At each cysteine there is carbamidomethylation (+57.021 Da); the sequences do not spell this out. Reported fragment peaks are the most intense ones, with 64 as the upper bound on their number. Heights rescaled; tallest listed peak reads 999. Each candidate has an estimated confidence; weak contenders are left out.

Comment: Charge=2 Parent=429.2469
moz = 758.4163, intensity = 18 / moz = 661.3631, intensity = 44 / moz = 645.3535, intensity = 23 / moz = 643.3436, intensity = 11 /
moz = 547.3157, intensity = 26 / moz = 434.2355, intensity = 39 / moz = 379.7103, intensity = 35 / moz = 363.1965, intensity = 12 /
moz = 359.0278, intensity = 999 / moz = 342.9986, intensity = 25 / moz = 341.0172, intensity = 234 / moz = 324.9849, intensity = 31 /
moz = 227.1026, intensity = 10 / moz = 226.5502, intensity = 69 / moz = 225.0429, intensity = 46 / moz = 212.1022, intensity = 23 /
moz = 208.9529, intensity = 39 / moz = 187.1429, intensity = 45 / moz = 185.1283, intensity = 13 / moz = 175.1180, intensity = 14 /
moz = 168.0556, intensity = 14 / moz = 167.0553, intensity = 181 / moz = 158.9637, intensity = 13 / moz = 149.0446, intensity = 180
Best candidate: VPNIASTR [0.90]
PTMs: none | Elemental formula: C36H64N12O12 | Theoretical neutral mass: 856.4767 Da | Mass error: +3.0 ppm | Explained intensity: 9% | Cleavages seen: 6 of 7 | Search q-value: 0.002 | From protein: Cytochrome P450 (FOMPIDRAFT_1054988, S8EY90) | Location: 120-127 | Observed mass: 856.479 Da
Fragment annotation: 175.1180 y1, 363.1965 y3, 379.7103 y7++, 434.2355 y4, 547.3157 y5, 643.3436 y6-H2O, 661.3631 y6, 758.4163 y7

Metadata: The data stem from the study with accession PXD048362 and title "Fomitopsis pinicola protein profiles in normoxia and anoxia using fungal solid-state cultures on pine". This one is from Fomitopsis pinicola. Digestion protease: trypsin. These spectra were measured on Orbitrap Exploris 480.